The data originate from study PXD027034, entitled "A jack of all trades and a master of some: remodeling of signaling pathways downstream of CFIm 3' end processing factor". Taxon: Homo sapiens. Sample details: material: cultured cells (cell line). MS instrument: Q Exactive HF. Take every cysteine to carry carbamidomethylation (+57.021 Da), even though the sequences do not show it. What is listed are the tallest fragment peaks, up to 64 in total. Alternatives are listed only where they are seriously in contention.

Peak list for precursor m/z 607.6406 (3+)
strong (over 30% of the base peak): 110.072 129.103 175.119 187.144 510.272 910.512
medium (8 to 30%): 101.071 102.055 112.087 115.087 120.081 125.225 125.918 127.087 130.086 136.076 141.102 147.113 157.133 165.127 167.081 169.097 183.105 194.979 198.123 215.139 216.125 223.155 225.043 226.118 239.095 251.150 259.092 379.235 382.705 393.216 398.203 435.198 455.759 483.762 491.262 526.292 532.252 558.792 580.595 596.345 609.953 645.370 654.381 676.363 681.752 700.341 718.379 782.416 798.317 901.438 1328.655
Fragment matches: none
Candidates, best first: unidentified
Precursor neutral mass: 1819.900 Da